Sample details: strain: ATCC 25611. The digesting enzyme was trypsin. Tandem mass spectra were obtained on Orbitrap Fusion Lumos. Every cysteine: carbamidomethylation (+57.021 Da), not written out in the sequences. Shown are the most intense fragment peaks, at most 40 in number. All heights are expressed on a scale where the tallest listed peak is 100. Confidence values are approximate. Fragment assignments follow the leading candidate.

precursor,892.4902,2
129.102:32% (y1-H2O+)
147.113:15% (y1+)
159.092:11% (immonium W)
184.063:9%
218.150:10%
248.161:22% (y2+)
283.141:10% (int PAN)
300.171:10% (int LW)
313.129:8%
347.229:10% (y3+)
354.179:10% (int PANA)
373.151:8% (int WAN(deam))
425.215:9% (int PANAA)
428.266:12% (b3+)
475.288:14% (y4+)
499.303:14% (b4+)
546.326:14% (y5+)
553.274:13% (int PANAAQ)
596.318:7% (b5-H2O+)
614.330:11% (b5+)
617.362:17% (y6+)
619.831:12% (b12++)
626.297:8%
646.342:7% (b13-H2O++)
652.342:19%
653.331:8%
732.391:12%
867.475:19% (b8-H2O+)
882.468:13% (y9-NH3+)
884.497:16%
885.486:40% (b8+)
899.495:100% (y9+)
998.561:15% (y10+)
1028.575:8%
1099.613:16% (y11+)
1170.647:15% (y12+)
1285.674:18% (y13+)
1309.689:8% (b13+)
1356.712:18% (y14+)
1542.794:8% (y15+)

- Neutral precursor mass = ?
  1782.966 Da, calculated as (m/z − 1.00728) × 2.

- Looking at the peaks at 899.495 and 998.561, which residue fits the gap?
  The residue matching the gap of 99.066 is valine (V), residue mass 99.068.

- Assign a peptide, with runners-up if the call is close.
  KLWAN(deam)ATVPANAAQVTK
Assignment confidence: near certain, 99%

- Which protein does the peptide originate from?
  Probable zinc protease pqqL (PI172_0425, A0AAD1BGP7), residues 242 to 258; it is shared, with other genes numbering 12.